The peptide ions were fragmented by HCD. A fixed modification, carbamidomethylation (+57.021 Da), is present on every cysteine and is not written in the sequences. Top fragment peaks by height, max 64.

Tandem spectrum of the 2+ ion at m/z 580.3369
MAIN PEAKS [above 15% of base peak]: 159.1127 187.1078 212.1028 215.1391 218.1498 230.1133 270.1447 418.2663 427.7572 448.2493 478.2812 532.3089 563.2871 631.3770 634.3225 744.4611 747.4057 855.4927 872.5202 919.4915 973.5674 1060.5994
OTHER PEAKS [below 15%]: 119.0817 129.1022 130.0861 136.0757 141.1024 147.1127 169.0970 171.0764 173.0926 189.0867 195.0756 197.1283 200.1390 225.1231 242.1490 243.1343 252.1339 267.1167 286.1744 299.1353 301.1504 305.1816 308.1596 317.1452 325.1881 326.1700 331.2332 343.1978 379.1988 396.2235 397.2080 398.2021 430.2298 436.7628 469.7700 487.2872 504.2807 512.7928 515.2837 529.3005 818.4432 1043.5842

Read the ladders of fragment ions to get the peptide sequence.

The neutral mass is 1158.659 Da for the 2+ precursor at m/z 580.3369.

y series, C-terminal end first, starting from the mass of water plus a proton (19.018):
y1 147.1127: +128.0949 = K
y2 218.1498: +71.0371 = A
y3 331.2332: +113.0834 = L/I
y4 418.2663: +87.0331 = S
y5 532.3089: +114.0426 = N
y6 631.3770: +99.0681 = V
y7 744.4611: +113.0841 = L/I
y8 872.5202: +128.0591 = Q
y9 973.5674: +101.0472 = T
y10 1060.5994: +87.0320 = S
Subtract the last y ion from the whole peptide (MH+): 99.07 = V

The b ions, taken from the N-terminus, build up from a proton (1.007):
b2 187.1078: +186.1005 = a gap that may be S + V (this step gives no order)
b? 529.3005: +342.1927 = a gap that may be R + W (this step gives no order)

Peptide matched to the spectrum: VSTQLVNSIAK, computed mass 1158.661 Da. Telling L from I takes more than these masses.

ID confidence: confident, 99%
Identified fragments: 147.1127 -> y(1) +K, 218.1498 -> y(2) +A, 331.2332 -> y(3) +I, 418.2663 -> y(4) +S, 532.3089 -> y(5) +N, 631.3770 -> y(6) +V, 744.4611 -> y(7) +L, 872.5202 -> y(8) +Q, 436.7628 -> y(8)^2+, 973.5674 -> y(9) +T, 487.2872 -> y(9)^2+, 1060.5994 -> y(10) +S, 187.1078 -> b(2) +VS, 529.3005 -> b(5) +TQL, 129.1022 -> y(1)-18, 130.0861 -> y(1)-17, 200.1390 -> y(2)-18, 515.2837 -> y(5)-17, 855.4927 -> y(8)-17, 427.7572 -> y(8)-18^2+, 478.2812 -> y(9)-18^2+, 169.0970 -> b(2)-18, 270.1447 -> b(3)-18, 398.2021 -> b(4)-18, 159.1127 -> a(2), 171.0764 -> int ST-18, 189.0867 -> int ST, 212.1028 -> int TQ-18, 230.1133 -> int TQ, 242.1490 -> int QL, 299.1353 -> int STQ-18, 301.1504 -> int VNS, 317.1452 -> int STQ, 325.1881 -> int TQL-18, 343.1978 -> int TQL, 430.2298 -> int STQL